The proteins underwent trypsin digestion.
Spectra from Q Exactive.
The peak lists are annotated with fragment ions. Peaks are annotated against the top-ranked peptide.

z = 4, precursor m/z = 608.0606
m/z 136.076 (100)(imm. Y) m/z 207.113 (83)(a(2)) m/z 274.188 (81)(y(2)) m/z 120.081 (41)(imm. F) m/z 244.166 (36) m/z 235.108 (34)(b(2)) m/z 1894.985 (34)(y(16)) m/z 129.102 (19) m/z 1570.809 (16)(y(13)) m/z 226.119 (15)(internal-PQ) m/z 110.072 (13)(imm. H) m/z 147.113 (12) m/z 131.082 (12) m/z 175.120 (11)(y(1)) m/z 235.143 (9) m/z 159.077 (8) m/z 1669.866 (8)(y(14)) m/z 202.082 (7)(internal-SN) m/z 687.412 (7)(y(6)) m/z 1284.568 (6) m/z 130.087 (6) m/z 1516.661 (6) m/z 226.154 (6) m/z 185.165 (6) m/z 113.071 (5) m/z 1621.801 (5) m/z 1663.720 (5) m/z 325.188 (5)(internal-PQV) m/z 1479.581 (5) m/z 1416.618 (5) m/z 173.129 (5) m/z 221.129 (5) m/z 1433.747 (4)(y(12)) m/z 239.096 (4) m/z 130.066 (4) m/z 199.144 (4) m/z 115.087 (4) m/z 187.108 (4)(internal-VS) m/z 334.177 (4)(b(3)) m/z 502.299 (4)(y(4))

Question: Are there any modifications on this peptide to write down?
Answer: No reportable modification.

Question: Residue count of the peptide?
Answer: 21 residues.

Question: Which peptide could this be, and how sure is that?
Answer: AYVSNPQVHFDLNEQGKLDVR, secure, 99%